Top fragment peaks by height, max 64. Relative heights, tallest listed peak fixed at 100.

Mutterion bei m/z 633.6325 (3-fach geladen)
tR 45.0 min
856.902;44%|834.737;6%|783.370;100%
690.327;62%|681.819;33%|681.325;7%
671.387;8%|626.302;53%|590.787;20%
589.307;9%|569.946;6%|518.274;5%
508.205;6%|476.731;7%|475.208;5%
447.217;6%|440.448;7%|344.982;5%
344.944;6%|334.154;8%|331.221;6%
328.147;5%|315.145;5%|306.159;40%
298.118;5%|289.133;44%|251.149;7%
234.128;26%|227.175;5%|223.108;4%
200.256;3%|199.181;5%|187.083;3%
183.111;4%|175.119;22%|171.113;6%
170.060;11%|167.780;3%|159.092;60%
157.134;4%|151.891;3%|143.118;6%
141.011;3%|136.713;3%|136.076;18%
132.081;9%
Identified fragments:
ion	m/z
y12^2	783.370
y11^2	690.327
immonium W	159.092
y10^2	626.302
y13^2	856.902
a2	306.159
y11-NH3^2	681.819
y1	175.119
y9^2	590.787
y4	589.307
b2	334.154
y7^2	476.731
y11-H2O^2	681.325
y2	331.221
internal AV-CO	143.118
internal AV	171.113
internal WQ	315.145
Match: WFWQAVETFDEERR, 99%
Molecular formula: C88H119N23O25
Monoisotopic mass: 1897.8747 Da
Precursor error: +0.5 ppm
Share of listed intensity explained: 68%
Bonds covered: 9 of 13
Protein: E3 ubiquitin-protein ligase SMURF1 (SMURF1, Q9HCE7)
Residues: 661-674
Taxon: Homo sapiens
Residues whose order the peaks leave open: V6-E7, T8-D10

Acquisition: The sample was prepared from Homo sapiens. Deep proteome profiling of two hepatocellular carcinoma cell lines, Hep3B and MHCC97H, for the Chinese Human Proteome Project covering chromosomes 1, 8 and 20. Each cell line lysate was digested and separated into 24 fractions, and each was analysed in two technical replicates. Recorded for this sample: run type: fraction series; strain: MHCC97H; material: cells; health: hepatocellular carcinoma; method: Q Exactive, data-dependent LC-MS/MS; fraction: fraction 14. The fragments were produced by HCD.